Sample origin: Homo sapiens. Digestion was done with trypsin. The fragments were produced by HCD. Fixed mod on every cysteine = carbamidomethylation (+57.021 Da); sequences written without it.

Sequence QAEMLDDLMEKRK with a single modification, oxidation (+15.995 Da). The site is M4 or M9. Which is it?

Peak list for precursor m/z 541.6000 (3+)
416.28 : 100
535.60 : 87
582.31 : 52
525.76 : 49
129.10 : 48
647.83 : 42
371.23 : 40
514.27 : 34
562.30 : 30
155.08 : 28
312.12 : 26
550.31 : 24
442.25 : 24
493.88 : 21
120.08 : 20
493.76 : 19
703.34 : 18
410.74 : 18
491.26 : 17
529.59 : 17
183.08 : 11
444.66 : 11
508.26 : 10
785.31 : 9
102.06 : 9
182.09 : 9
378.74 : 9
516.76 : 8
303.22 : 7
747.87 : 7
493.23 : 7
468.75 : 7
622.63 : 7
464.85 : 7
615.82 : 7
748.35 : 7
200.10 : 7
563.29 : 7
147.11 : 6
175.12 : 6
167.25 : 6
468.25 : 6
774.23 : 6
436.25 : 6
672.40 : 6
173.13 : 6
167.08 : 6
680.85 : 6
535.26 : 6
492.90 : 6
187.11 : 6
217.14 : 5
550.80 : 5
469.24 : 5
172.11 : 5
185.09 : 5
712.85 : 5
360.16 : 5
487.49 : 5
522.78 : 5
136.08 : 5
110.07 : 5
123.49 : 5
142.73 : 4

Modification at M9 explains y6^2 at 410.74, y8^2 at 525.76 and y9^2 at 582.31; modification at M4 does not. The modification resides on M9; written in full, QAEMLDDLM[Oxidation]EKRK.

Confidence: 99%
Identified fragments: 102.06 is immonium E; 129.10 is y1-18; 147.11 is y1; 172.11 is a2; 182.09 is b2-18; 183.08 is b2-17; 200.10 is b2; 303.22 is y2; 312.12 is b3-17; 360.16 is int MLD; 378.74 is y6-64^2; 410.74 is y6^2; 436.25 is y7-64^2; 468.25 is y7^2; 468.75 is y7^2 13C; 493.76 is y8-64^2; 516.76 is y8-18^2; 525.76 is y8^2; 535.60 is parent-18^3; 550.31 is y9-64^2; 582.31 is y9^2; 615.82 is y10-64^2; 647.83 is y10^2; 703.34 is y11-18^2; 747.87 is y12^2; 785.31 is b7-18